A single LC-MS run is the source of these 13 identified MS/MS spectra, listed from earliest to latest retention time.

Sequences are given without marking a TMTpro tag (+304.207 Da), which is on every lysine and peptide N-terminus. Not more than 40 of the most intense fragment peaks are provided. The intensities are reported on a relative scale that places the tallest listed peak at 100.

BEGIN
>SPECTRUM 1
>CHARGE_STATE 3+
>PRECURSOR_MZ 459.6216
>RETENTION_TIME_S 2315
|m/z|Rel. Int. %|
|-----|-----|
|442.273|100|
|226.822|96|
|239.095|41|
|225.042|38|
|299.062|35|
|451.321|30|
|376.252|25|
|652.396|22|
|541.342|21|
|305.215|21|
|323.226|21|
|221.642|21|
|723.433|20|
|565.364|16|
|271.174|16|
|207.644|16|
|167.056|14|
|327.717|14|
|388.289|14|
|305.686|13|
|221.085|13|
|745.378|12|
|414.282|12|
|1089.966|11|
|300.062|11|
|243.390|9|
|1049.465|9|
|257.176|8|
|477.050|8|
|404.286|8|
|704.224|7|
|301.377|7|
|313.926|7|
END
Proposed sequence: HVLASNK (prob. 99%)
Precursor mass error: -0.2 ppm; Cleavages seen: 6 of 6; Precursor neutral mass: 1375.843 Da
Peak annotations:
221.642  b(1)²⁺
271.174  b(2)²⁺
305.215  intact tag
327.717  b(3)²⁺
414.282  a(1)
442.273  b(1)
451.321  y(1)
541.342  b(2)
565.364  y(2)
652.396  y(3)
723.433  y(4)

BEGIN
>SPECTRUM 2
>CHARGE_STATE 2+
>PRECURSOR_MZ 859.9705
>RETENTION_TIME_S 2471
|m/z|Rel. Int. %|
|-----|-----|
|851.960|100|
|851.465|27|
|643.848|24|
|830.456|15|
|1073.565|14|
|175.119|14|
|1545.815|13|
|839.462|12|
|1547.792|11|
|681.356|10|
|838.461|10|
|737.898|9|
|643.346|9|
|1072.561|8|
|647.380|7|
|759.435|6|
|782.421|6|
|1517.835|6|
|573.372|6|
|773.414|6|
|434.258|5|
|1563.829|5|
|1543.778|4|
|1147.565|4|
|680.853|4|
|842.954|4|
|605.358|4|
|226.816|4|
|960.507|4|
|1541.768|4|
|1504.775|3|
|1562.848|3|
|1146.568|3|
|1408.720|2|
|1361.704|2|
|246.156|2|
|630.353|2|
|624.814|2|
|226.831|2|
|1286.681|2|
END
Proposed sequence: EGRPSEGETLIAR (prob. 99%)
Precursor mass error: -1.1 ppm; Cleavages seen: 7 of 12; Precursor neutral mass: 1717.926 Da
Peak annotations:
175.119  y(1)
246.156  y(2)
434.258  b(1)
573.372  y(5)
630.353  b(3)-NH3
643.346  y(12)²⁺
647.380  b(3)
680.853  b(10)²⁺
759.435  y(7)
851.465  p-NH3²⁺
960.507  b(6)
1072.561  y(10)
1146.568  b(8)
1147.565  b(8) iso1

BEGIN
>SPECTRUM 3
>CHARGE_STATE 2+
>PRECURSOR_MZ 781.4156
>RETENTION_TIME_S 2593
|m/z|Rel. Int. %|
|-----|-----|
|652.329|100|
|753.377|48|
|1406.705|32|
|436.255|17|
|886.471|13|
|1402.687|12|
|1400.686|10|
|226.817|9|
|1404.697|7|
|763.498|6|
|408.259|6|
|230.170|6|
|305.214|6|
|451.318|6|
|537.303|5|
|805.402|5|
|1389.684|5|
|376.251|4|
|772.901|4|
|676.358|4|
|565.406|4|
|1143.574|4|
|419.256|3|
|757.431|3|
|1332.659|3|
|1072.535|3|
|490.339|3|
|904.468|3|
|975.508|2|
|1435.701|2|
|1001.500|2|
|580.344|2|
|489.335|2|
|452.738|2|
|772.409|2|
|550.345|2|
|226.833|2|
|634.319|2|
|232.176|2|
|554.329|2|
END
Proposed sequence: NAADEVAQGNLR (prob. 90%)
Precursor mass error: -0.9 ppm; Cleavages seen: 7 of 11; Precursor neutral mass: 1560.817 Da
Peak annotations:
305.214  intact tag
419.256  b(1)
676.358  b(4)
757.431  y(7)
772.409  p-H2O²⁺
772.901  p-NH3²⁺
805.402  b(5)
886.471  y(8)
904.468  b(6)
975.508  b(7)
1001.500  y(9)
1072.535  y(10)
1143.574  y(11)

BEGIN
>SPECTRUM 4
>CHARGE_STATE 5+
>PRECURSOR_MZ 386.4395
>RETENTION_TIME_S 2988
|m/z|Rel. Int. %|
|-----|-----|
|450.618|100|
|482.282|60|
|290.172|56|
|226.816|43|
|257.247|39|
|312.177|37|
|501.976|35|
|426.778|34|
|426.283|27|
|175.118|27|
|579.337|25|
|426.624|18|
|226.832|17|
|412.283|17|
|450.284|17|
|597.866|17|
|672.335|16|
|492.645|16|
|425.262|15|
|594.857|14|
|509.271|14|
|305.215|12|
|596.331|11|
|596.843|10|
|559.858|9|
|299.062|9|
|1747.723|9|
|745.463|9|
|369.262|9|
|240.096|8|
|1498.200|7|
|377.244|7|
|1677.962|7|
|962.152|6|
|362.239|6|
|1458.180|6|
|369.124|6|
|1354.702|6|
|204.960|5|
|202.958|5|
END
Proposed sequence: KDLLRDPGLHR (prob. 99%)
Precursor mass error: -0.1 ppm; Cleavages seen: 7 of 10; Precursor neutral mass: 1927.161 Da
Peak annotations:
175.118  y(1)
290.172  y(5)²⁺
305.215  intact tag
312.177  y(2)
369.262  b(1)²⁺
425.262  y(3)
426.778  b(2)²⁺
450.618  b(6)³⁺
482.282  y(4)
501.976  b(8)³⁺
579.337  y(5)
596.331  y(10)²⁺

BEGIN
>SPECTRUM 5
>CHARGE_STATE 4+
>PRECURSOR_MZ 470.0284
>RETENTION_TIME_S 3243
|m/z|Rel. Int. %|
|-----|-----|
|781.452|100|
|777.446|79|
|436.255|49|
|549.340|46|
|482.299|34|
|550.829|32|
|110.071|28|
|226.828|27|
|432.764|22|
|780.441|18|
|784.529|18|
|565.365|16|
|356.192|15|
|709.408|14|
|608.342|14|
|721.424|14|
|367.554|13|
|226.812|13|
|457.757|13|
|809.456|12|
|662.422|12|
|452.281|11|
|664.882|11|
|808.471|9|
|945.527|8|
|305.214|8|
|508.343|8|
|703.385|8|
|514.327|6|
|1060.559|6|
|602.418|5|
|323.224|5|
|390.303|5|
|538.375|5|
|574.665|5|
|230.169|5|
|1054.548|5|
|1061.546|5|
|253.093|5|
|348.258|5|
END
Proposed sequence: MLIDHVEKGAR (prob. 99%)
Precursor mass error: -0.3 ppm; Cleavages seen: 6 of 10; Precursor neutral mass: 1876.084 Da
Peak annotations:
110.071  imm H
253.093  internal DH
305.214  intact tag
367.554  y(7)³⁺
432.764  y(5)²⁺
436.255  b(1)
457.757  b(5)²⁺
482.299  y(6)²⁺
549.340  b(2)
550.829  y(7)²⁺
608.342  y(8)²⁺
662.422  b(3)
664.882  y(9)²⁺
721.424  y(10)²⁺
777.446  b(4)

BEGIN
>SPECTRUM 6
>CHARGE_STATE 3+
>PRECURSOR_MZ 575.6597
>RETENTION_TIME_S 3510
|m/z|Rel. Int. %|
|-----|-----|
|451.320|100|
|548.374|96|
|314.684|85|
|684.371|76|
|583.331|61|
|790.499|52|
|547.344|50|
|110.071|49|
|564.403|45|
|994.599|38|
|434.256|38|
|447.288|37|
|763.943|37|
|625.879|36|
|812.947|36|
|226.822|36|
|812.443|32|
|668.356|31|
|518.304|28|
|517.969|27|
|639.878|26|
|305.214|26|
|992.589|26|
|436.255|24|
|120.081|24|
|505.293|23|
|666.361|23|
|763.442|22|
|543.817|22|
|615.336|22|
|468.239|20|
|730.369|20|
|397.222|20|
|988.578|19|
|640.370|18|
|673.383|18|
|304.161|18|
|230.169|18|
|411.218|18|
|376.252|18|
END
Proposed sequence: MFTHNPELK (prob. 99%)
Precursor mass error: -0.2 ppm; Cleavages seen: 6 of 8; Precursor neutral mass: 1723.957 Da
Peak annotations:
110.071  imm H
120.081  imm F
305.214  intact tag
411.218  b(4)²⁺
436.255  b(1)
451.320  y(1)
468.239  b(5)²⁺
564.403  y(2)
666.361  b(3)-H2O
684.371  b(3)
790.499  y(4)

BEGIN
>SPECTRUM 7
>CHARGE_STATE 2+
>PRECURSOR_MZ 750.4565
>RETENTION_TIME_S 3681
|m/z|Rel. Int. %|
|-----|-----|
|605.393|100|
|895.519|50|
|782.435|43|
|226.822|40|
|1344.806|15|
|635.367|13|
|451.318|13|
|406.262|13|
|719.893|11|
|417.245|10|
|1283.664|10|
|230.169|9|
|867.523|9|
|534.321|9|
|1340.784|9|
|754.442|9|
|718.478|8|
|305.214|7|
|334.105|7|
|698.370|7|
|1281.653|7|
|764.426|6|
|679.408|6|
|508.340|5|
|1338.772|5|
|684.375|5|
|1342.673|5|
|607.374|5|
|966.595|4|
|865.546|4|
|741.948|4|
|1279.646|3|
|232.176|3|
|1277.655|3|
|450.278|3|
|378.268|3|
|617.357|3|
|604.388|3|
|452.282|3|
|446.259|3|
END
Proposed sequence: TQTFIPGK (prob. 99%)
Precursor mass error: -1.3 ppm; Cleavages seen: 7 of 7; Precursor neutral mass: 1498.898 Da
Peak annotations:
305.214  intact tag
378.268  a(1)
406.262  b(1)
451.318  y(1)
508.340  y(2)
534.321  b(2)
605.393  y(3)
607.374  a(3)
617.357  b(3)-H2O
635.367  b(3)
718.478  y(4)
741.948  p-NH3²⁺
754.442  a(4)
764.426  b(4)-H2O
782.435  b(4)
865.546  y(5)
867.523  a(5)
895.519  b(5)
966.595  y(6)

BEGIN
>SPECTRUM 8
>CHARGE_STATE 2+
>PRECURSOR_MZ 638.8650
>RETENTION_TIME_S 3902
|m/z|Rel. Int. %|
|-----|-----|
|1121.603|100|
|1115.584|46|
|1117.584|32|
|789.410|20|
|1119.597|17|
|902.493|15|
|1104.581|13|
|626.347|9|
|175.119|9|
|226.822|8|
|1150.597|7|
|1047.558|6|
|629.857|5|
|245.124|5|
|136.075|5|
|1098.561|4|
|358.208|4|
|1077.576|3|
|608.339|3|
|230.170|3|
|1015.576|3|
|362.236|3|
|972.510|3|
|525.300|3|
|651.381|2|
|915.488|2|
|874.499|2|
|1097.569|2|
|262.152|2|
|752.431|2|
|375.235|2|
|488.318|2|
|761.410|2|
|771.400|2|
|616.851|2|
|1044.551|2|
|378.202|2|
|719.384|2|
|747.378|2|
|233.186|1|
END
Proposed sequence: GYTYLLSR (prob. 99%)
Precursor mass error: +0.5 ppm; Cleavages seen: 7 of 7; Precursor neutral mass: 1275.715 Da
Peak annotations:
136.075  imm Y
175.119  y(1)
245.124  y(2)-NH3
262.152  y(2)
358.208  y(3)-NH3
362.236  b(1)
375.235  y(3)
378.202  internal TYL
488.318  y(4)
525.300  b(2)
608.339  b(3)-H2O
626.347  b(3)
629.857  p-H2O²⁺
651.381  y(5)
752.431  y(6)
761.410  a(4)
771.400  b(4)-H2O
789.410  b(4)
874.499  a(5)
902.493  b(5)
915.488  y(7)
1015.576  b(6)

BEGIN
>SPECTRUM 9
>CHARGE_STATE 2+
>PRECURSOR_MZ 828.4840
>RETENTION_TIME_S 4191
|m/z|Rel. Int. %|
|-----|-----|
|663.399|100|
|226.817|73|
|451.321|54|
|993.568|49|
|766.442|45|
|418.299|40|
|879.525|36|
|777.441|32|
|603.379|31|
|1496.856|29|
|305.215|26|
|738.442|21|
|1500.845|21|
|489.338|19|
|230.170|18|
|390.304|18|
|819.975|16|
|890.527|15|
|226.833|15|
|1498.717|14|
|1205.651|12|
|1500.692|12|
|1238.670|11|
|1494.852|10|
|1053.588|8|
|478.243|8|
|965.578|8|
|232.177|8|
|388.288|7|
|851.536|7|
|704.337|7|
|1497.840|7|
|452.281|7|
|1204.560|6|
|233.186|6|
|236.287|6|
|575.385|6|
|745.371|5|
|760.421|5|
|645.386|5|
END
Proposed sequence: LANYLNPDK (prob. 99%)
Precursor mass error: -0.3 ppm; Cleavages seen: 7 of 8; Precursor neutral mass: 1654.953 Da
Peak annotations:
305.215  intact tag
390.304  a(1)
418.299  b(1)
451.321  y(1)
489.338  b(2)
575.385  a(3)
603.379  b(3)
645.386  y(3)-H2O
663.399  y(3)
738.442  a(4)
760.421  y(4)-NH3
766.442  b(4)
777.441  y(4)
819.975  p-NH3²⁺
851.536  a(5)
879.525  b(5)
890.527  y(5)
965.578  a(6)
993.568  b(6)
1053.588  y(6)
1205.651  b(8)
1238.670  y(8)

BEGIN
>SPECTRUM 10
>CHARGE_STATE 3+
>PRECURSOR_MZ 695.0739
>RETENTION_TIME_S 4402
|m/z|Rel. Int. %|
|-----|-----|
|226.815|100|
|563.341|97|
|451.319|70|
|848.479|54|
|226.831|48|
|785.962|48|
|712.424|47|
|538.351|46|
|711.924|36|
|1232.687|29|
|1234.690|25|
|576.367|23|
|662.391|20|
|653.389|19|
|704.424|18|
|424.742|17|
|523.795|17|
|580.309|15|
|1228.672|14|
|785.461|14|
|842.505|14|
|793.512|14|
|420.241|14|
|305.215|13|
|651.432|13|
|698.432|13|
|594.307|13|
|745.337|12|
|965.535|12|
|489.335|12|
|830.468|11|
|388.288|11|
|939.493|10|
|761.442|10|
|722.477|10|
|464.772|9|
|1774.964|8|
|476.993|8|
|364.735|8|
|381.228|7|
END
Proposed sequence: TAVQGSPTMLAAISK (prob. 99%)
Precursor mass error: -0.3 ppm; Cleavages seen: 9 of 14; Precursor neutral mass: 2082.200 Da
Peak annotations:
305.215  intact tag
451.319  y(1)
538.351  y(2)
576.367  b(3)
651.432  y(3)
704.424  b(4)
722.477  y(4)
761.442  b(5)
793.512  y(5)
830.468  b(6)-H2O
848.479  b(6)

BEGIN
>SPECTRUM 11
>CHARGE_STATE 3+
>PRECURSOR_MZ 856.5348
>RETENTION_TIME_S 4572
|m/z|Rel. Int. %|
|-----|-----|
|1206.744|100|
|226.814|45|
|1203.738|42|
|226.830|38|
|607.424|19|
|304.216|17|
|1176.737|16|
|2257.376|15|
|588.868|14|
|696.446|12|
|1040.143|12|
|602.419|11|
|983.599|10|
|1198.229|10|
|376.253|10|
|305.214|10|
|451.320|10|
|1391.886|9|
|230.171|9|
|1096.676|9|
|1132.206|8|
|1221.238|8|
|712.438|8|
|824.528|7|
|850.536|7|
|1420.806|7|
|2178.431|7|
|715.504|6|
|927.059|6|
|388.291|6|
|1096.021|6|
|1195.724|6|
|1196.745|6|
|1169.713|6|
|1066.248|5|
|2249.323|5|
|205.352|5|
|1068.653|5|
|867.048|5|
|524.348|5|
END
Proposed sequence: ALLLKEDEIVIDRK (prob. 99%)
Precursor mass error: -2.1 ppm; Cleavages seen: 10 of 13; Precursor neutral mass: 2566.583 Da
Peak annotations:
304.216  y(2)²⁺
305.214  intact tag
376.253  b(1)
451.320  y(1)
524.348  y(6)²⁺
588.868  y(7)²⁺
602.419  b(3)
607.424  y(2)
696.446  b(7)²⁺
715.504  b(4)
850.536  p-H2O³⁺
867.048  b(10)²⁺
927.059  y(10)²⁺
983.599  y(11)²⁺
1040.143  y(12)²⁺
1096.676  y(13)²⁺
1176.737  y(7)
1391.886  b(7)
1420.806  y(9)

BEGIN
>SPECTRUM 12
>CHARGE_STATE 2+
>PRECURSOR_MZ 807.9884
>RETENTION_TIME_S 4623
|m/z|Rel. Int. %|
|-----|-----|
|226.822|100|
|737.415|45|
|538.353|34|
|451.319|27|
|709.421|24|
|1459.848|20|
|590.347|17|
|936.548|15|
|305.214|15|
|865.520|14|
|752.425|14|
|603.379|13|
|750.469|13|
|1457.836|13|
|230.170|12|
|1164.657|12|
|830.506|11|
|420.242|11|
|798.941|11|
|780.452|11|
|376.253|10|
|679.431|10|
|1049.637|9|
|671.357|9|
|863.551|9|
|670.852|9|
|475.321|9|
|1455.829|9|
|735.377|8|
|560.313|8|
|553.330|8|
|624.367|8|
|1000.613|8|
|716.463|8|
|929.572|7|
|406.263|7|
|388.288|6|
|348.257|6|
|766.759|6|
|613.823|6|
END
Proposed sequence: TFAQLALDK (prob. 99%)
Precursor mass error: -1.0 ppm; Cleavages seen: 8 of 8; Precursor neutral mass: 1613.962 Da
Peak annotations:
305.214  intact tag
406.263  b(1)
451.319  y(1)
553.330  b(2)
624.367  b(3)
679.431  y(3)
750.469  y(4)
752.425  b(4)
863.551  y(5)
936.548  b(6)
1049.637  b(7)
1164.657  b(8)

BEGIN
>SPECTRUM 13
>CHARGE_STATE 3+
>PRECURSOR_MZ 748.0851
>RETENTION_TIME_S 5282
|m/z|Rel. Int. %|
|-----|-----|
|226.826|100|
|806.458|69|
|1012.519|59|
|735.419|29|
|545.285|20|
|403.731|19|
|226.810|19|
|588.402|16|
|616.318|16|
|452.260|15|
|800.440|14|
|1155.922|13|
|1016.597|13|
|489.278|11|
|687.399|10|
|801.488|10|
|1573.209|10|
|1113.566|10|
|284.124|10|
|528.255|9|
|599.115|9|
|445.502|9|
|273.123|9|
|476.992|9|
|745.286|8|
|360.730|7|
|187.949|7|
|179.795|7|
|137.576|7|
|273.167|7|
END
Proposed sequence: ITSEAPLLTPDALAPWSR (prob. 90%)
Precursor mass error: +0.2 ppm; Cleavages seen: 8 of 17; Precursor neutral mass: 2241.233 Da
Peak annotations:
284.124  internal PDA
528.255  y(4)-NH3
545.285  y(4)
616.318  y(5)
735.419  b(4)
800.440  y(7)
806.458  b(5)
1012.519  y(9)
1016.597  b(7)
1113.566  y(10)

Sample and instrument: The digestion used trypsin. Run on Orbitrap Fusion Lumos.